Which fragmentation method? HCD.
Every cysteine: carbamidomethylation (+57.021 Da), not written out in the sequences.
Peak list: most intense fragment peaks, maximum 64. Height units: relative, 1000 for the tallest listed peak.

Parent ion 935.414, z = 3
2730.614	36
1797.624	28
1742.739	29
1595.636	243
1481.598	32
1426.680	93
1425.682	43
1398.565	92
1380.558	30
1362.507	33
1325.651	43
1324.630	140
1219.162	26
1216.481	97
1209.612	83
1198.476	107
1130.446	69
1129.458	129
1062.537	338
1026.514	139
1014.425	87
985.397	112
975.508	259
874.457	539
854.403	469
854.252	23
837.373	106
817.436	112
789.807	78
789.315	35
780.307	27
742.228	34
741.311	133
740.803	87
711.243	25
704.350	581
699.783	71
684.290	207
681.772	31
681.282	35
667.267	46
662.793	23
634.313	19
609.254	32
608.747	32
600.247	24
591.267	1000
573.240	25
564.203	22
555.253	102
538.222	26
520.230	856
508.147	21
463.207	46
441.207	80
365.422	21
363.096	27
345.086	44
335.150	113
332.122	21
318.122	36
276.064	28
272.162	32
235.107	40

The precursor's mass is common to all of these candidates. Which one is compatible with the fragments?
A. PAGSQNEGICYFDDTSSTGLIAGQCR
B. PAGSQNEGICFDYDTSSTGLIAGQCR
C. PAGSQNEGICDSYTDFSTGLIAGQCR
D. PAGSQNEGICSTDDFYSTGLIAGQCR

Answer: C, PAGSQNEGICDSYTDFSTGLIAGQCR. For the b and y ions, the match counts are 15 for A, 15 for B, 21 for C and 15 for D.

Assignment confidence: 99%
Fragment matches:
- 591.267: y5
- 520.230: y4
- 704.350: y6
- 874.457: y8
- 854.403: b9
- 1062.537: y10
- 975.508: y9
- 1595.636: b15
- 684.290: b7
- 1324.630: y12
- 741.311: b8
- 1129.458: b11
- 335.150: y2
- 817.436: y7
- 1198.476: b12-18
- 837.373: b9-17
- 555.253: b6
- 1216.481: b12
- 1014.425: b10
- 1209.612: y11
- 441.207: b5
- 667.267: b7-17
- 463.207: y3
- 345.086: internal CDS-18
- 1425.682: y13
- 235.107: internal FS
- 318.122: y2-17
- 272.162: internal TGL
- 276.064: internal CD
- 363.096: internal CDS
- 538.222: b6-17